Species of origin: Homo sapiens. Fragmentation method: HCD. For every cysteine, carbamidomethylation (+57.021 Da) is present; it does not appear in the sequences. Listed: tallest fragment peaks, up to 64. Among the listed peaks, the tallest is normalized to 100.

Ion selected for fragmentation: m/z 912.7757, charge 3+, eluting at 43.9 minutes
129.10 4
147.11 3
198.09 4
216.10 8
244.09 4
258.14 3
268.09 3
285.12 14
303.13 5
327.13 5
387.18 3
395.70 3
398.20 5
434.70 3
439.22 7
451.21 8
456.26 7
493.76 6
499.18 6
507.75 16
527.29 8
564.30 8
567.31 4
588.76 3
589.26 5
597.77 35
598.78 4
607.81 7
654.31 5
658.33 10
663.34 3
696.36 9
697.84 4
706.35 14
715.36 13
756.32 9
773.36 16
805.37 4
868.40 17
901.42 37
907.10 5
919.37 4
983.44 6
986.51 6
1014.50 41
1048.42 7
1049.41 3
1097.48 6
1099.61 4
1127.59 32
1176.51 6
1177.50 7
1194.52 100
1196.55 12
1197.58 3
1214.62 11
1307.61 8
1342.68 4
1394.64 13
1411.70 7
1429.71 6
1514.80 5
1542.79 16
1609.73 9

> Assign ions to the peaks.
| m/z | ion |
|---|---|
| 147.11 | y1 |
| 439.22 | y3 |
| 567.31 | y4 |
| 696.36 | y5 |
| 868.40 | y7 |
| 434.70 | y7^2 |
| 983.44 | y8 |
| 1097.48 | y9 |
| 1194.52 | y10 |
| 597.77 | y10^2 |
| 1307.61 | y11 |
| 654.31 | y11^2 |
| 1394.64 | y12 |
| 1609.73 | y14 |
| 805.37 | y14^2 |
| 1197.58 | y21^2 |
| 456.26 | b4 |
| 527.29 | b5 |
| 658.33 | b6 |
| 773.36 | b7 |
| 387.18 | b7^2 |
| 901.42 | b8 |
| 451.21 | b8^2 |
| 1014.50 | b9 |
| 507.75 | b9^2 |
| 1127.59 | b10 |
| 564.30 | b10^2 |
| 1214.62 | b11 |
| 607.81 | b11^2 |
| 1342.68 | b12 |
| 1429.71 | b13 |
| 715.36 | b13^2 |
| 1542.79 | b14 |
| 258.14 | y2-18 |
| 1176.51 | y10-18 |
| 1177.50 | y10-17 |
| 588.76 | y10-18^2 |
| 589.26 | y10-17^2 |
| 1411.70 | b13-18 |
| 706.35 | b13-18^2 |
| 986.51 | a9 |
| 1514.80 | a14 |
| 907.10 | prec-17^3 |
| 198.09 | internal SQ-18 |
| 216.10 | internal SQ |
| 244.09 | internal DQ |
| 285.12 | internal SQS-18 |
| 303.13 | internal SQS |
| 327.13 | internal PND |
| 499.18 | internal PNDGD |

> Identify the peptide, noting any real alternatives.
REGIAMDQLLSQSLPNDGDEKYEK - secure, 99%